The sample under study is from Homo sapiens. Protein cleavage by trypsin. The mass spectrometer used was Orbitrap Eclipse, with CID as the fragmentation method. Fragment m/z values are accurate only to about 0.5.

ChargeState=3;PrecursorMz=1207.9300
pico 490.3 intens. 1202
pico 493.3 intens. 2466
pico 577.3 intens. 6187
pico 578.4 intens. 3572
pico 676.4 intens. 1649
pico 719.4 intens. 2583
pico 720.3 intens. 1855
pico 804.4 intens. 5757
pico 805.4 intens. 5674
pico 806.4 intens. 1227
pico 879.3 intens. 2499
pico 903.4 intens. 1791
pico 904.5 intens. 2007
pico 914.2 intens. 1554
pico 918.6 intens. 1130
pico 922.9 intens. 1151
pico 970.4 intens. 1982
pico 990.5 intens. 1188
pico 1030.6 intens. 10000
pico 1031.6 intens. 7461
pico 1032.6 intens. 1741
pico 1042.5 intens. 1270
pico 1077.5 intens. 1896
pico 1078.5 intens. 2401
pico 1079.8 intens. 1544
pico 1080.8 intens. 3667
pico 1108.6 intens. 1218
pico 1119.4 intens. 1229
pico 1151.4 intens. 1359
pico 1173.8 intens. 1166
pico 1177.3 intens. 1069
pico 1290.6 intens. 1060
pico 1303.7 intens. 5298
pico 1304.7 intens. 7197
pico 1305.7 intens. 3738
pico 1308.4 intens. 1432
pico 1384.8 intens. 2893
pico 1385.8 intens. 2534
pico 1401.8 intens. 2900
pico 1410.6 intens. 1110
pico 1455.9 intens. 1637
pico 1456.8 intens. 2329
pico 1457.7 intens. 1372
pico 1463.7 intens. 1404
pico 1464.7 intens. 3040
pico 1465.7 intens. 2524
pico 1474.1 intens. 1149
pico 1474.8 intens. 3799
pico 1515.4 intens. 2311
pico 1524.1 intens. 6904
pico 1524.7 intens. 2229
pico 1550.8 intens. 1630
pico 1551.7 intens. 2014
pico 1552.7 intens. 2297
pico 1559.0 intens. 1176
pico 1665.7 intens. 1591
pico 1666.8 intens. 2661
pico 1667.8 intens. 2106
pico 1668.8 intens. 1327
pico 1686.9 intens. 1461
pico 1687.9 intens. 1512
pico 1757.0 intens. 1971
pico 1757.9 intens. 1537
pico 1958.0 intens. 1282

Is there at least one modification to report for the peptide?
Yes; a TMTpro tag on the N-terminus and carbamidomethylation on C20.

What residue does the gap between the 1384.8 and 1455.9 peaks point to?
Gap 71.1: alanine (A), residue mass 71.0.

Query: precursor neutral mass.
Result 3620.768 Da; calc: (m/z − 1.00728) × 3.

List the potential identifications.
(tmtpro)-STPEPTLPSAVATEASLDSC(cam)PESSVGAVSSLDR
Estimated confidence: 0.99
Other possibilities: none

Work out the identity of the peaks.
490.3: y4 | 493.3: b2 | 577.3: y5 | 676.4: y6 | 719.4: b4 | 804.4: y8 | 903.4: y9 | 922.9: b16++ | 990.5: y10 | 1030.6: b7 | 1031.6: b7 13C | 1077.5: y11 | 1119.4: y22++ | 1303.7: y13 | 1384.8: b11 | 1385.8: b11 13C | 1455.9: b12 | 1463.7: y14 | 1464.7: b27-H2O++ | 1474.1: b27++ | 1550.8: y15 | 1665.7: y16 | 1666.8: b31++ | 1757.0: b15 | 1757.9: b15 13C

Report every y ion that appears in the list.
y4, y5, y6, y8, y9, y10, y11, y13, y14, y15, y16 and y22.

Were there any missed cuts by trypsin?
No site was missed.